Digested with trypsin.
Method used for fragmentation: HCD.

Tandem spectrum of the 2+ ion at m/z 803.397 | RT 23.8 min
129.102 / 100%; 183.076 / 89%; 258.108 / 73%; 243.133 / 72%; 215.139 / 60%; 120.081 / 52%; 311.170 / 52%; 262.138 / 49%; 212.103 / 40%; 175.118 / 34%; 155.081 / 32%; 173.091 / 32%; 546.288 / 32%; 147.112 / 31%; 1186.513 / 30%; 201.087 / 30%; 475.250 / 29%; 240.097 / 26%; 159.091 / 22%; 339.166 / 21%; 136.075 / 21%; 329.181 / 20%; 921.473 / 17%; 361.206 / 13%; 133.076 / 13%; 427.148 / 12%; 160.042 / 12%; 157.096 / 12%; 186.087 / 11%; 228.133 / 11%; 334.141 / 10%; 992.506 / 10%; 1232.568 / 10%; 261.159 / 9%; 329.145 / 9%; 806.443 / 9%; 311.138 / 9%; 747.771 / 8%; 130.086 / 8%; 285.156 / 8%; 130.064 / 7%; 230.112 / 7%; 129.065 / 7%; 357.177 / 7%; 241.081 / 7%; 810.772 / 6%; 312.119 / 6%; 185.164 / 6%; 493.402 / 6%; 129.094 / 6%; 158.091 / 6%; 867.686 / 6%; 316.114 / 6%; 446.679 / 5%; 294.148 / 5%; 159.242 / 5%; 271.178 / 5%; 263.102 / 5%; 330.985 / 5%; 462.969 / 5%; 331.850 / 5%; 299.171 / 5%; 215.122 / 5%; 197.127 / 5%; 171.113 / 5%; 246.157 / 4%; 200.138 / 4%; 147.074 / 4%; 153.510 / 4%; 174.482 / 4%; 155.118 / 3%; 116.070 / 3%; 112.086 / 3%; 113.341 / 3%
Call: EAGVQEADFLANVDK, probability 90%
PTMs: none | Calculated mass: 1604.7682 Da | Explained intensity: 58% | Bond coverage: 11 of 14 | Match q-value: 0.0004
Annotation:
120.081 → imm F
129.065 → internal AG
129.102 → y1-H2O
130.086 → y1-NH3
147.112 → y1
157.096 → internal GV
158.091 → internal AN-CO
173.091 → a2
183.076 → b2-H2O
186.087 → internal AN
200.138 → internal VQ-CO
201.087 → b2
228.133 → internal VQ
230.112 → a3
240.097 → b3-H2O
258.108 → b3
261.159 → internal FL
262.138 → y2
263.102 → internal DF
285.156 → internal GVQ
299.171 → internal LAN
316.114 → internal EAD
329.145 → internal QEA
329.181 → a4
334.141 → internal ADF
339.166 → b4-H2O
357.177 → b4
361.206 → y3
475.250 → y4
546.288 → y5
806.443 → y7
921.473 → y8
992.506 → y9
1232.568 → y11-NH3